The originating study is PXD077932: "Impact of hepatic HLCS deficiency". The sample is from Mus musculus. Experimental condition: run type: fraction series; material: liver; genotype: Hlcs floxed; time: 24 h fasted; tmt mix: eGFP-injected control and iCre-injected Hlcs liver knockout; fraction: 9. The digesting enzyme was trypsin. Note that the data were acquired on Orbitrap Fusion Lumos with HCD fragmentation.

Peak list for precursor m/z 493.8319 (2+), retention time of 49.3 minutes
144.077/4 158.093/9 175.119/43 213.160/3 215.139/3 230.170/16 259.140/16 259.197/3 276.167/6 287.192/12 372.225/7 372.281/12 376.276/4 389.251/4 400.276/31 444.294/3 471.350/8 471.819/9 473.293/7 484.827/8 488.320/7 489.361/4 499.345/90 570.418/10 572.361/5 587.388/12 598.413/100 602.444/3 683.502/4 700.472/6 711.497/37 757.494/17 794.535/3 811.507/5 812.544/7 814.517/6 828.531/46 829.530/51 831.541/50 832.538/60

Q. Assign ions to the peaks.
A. y1+ = 175.119, y2+ = 276.167, y3+ = 389.251, y4+ = 488.320, y5+ = 587.388, y6+ = 700.472, b1+ = 287.192, b2+ = 400.276, b3+ = 499.345, b4+ = 598.413, b5+ = 711.497, b6+ = 812.544, y1-NH3+ = 158.093, y2-NH3+ = 259.140, y3-NH3+ = 372.225, b6-H2O+ = 794.535, a1+ = 259.197, a2+ = 372.281, a3+ = 471.350, a4+ = 570.418, a5+ = 683.502, p-H2O++ = 484.827, internal-IV = 213.160, internal-LT = 215.139, intact tag = 230.170

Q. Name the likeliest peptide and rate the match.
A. (tmt)-GIVVLTR, 95%

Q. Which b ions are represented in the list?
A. b1, b2, b3, b4, b5 and b6.

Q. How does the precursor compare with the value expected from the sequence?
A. Error +0.5 ppm vs. calculated m/z 493.8316.

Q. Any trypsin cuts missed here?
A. None were missed.

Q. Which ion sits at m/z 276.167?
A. m/z 276.167 represents y2+, namely the last 2 residues (TR), charge 1+.